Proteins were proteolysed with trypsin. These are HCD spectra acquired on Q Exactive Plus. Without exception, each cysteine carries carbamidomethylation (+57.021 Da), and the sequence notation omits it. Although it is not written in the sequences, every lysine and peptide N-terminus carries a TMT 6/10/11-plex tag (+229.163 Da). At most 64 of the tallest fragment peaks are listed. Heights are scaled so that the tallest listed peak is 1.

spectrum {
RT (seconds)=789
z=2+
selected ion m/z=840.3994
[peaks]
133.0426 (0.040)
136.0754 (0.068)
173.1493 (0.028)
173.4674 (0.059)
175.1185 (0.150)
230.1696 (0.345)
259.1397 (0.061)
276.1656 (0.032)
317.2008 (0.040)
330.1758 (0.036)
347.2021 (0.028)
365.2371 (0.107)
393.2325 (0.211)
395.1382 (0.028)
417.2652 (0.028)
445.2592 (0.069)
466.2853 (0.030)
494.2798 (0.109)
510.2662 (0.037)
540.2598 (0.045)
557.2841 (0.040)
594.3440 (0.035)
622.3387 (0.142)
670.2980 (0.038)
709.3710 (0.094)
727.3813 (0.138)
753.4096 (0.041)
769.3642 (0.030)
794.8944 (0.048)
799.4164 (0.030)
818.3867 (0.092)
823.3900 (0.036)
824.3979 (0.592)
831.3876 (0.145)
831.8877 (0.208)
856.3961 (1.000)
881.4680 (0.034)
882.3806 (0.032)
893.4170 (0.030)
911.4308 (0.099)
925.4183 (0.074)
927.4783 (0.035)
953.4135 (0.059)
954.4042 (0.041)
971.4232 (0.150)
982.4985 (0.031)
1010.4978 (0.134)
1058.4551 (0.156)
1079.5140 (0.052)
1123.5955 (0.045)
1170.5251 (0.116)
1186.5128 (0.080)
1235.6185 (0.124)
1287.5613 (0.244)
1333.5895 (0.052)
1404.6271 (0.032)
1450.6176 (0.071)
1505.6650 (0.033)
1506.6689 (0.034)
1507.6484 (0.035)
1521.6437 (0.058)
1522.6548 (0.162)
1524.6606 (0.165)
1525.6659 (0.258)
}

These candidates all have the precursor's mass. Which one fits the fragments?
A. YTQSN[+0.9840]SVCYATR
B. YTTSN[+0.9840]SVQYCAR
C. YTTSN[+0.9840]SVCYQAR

Selected: A, YTQSN[+0.9840]SVCYATR. Looking at matched b and y ions, we get 22 for A, 6 for B and 6 for C.

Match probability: 0.99
Marked peaks:
* 133.0426 = imm C(cam)
* 136.0754 = imm Y
* 175.1185 = y1+
* 230.1696 = intact tag
* 259.1397 = y2-NH3+
* 276.1656 = y2+
* 330.1758 = y3-NH3+
* 347.2021 = y3+
* 365.2371 = a1+
* 393.2325 = b1+
* 395.1382 = CYA internal
* 466.2853 = a2+
* 494.2798 = b2+
* 510.2662 = y4+
* 594.3440 = a3+
* 622.3387 = b3+
* 670.2980 = y5+
* 709.3710 = b4+
* 769.3642 = y6+
* 824.3979 = b5+
* 831.3876 = precursor-H2O++
* 831.8877 = precursor-NH3++
* 856.3961 = y7+
* 893.4170 = b6-H2O+
* 911.4308 = b6+
* 953.4135 = y8-H2O+
* 954.4042 = y8-NH3+
* 971.4232 = y8+
* 982.4985 = a7+
* 1010.4978 = b7+
* 1058.4551 = y9+
* 1170.5251 = b8+
* 1186.5128 = y10+
* 1287.5613 = y11+
* 1333.5895 = b9+
* 1404.6271 = b10+
* 1505.6650 = b11+
* 1506.6689 = b11+ iso1